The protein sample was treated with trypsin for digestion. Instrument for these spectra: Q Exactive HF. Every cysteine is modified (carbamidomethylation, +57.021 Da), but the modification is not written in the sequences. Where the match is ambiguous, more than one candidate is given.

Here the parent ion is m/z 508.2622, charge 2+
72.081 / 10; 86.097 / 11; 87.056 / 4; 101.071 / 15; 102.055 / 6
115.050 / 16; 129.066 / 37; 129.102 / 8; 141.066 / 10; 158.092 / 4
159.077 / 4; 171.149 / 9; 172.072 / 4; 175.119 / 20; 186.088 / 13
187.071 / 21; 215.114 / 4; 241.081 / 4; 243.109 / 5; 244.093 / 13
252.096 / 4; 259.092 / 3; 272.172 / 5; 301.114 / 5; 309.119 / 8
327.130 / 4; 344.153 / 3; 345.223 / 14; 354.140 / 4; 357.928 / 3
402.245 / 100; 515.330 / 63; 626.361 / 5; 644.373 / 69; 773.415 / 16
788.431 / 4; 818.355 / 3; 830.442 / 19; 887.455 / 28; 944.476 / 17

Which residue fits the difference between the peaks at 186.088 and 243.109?
The gap comes to 57.021. The residue that fits is glycine (G), residue mass 57.021.

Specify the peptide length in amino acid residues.
A total of 11 residues.

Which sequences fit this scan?
AGGGEELGGIR
Certainty: 99%

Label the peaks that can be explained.
86.097  Imm-L/I
87.056  internal GG-CO
101.071  a2
102.055  Imm-E
115.050  internal GG
129.066  b2
158.092  a3
159.077  internal GE-CO
172.072  internal GGG
175.119  y1
186.088  b3
187.071  internal GE
215.114  a4
241.081  internal EE-H2O
243.109  b4
244.093  internal GGE
259.092  internal EE
301.114  internal GGGE
345.223  y3
354.140  b5-H2O
402.245  y4
515.330  y5
626.361  y6-H2O
644.373  y6
773.415  y7
830.442  y8
887.455  y9
944.476  y10

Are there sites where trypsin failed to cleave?
None.

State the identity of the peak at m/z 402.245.
The peak at m/z 402.245 is y4: the last 4 residues (GGIR), charge 1+.

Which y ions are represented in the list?
y1, y3, y4, y5, y6, y7, y8, y9 and y10.

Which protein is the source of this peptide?
Enoyl-CoA hydratase (RSA3_09310, A0A147F7H3, Microbacterium testaceum), residues 480 to 490; the same sequence is also encoded elsewhere (other genes: 4).